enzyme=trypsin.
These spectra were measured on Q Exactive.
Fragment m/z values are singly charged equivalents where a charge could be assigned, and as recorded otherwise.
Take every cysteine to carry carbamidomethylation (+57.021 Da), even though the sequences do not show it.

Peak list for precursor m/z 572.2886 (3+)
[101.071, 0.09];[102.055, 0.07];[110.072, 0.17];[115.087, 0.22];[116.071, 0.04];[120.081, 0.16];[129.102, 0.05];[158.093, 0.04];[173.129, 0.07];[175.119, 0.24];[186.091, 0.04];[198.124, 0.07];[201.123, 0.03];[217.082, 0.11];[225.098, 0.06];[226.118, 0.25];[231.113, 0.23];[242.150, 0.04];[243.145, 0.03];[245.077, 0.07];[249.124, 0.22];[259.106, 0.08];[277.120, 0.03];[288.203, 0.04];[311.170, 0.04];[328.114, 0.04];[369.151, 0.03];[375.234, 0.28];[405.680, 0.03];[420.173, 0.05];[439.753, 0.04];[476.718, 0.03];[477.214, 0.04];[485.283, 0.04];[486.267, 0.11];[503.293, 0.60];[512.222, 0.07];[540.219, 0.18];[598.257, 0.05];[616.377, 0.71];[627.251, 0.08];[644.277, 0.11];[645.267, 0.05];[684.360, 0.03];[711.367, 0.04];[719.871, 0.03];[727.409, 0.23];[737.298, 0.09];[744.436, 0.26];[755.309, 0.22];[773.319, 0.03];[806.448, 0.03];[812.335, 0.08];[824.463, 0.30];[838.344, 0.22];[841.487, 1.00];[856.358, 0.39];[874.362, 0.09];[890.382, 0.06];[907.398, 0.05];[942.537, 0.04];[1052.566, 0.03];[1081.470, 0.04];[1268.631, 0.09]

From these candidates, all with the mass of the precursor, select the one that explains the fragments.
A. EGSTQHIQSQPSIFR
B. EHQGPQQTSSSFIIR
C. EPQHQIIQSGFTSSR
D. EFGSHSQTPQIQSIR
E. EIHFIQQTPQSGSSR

D, peptide EFGSHSQTPQIQSIR. Matches (b and y ions) = 1 for A, 2 for B, 1 for C, 13 for D and 1 for E.

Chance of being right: 99%
Assigned peaks:
  841.487 y_7
  616.377 y_5
  503.293 y_4
  856.358 b_8-H2O
  824.463 y_7-NH3
  375.234 y_3
  744.436 y_6
  226.118 int PQ
  175.119 y_1
  727.409 y_6-NH3
  249.124 a_2
  755.309 b_7-H2O
  540.219 b_5-H2O
  110.072 immonium H
  120.081 immonium F
  486.267 y_4-NH3
  101.071 immonium Q
  874.362 b_8
  259.106 b_2-H2O
  627.251 b_6-H2O
  173.129 int SI-CO
  198.124 int PQ-CO
  102.055 a_1
  225.098 int SH
  645.267 b_6
  1081.470 b_10-H2O
  485.283 y_4-H2O
  942.537 y_8
  158.093 y_1-NH3
  242.150 int QI
  288.203 y_2
  719.871 y_13++
  773.319 b_7
  243.145 y_4-H2O++
  277.120 b_2
  201.123 int SI
  369.151 int GSHS